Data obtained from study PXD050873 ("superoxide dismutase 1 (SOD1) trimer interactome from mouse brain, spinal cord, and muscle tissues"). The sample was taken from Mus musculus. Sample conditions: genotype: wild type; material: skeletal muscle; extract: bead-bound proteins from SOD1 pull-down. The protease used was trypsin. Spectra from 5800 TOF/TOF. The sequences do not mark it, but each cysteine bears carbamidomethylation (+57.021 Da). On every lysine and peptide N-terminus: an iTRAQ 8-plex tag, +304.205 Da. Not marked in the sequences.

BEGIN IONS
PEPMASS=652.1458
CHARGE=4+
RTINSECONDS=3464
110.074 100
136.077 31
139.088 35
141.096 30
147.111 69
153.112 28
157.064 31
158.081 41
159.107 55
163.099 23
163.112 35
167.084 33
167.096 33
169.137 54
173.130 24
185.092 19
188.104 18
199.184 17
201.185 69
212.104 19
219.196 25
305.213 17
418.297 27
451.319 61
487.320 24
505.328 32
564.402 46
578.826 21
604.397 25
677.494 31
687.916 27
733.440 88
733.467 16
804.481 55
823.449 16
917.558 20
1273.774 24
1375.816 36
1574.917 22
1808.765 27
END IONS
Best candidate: LSVEALNSLTGEFKGK (prob. 90%)
Mass error: +11.0 ppm
Explained intensity: 30%
Backbone bonds with an ion: 10 of 15
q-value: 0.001
Source protein: Creatine kinase M-type (Ckm, P07310)
Protein positions: 157-172
Taxon: Mus musculus
Measured neutral mass: 2604.554 Da
Interpreted peaks: 305.213 [intact tag] | 418.297 [b1] | 451.319 [y1] | 487.320 [b2-H2O] | 505.328 [b2] | 604.397 [b3] | 687.916 [y7(2+)] | 733.440 [b4] | 804.481 [b5] | 917.558 [b6] | 1273.774 [y6] | 1574.917 [y9]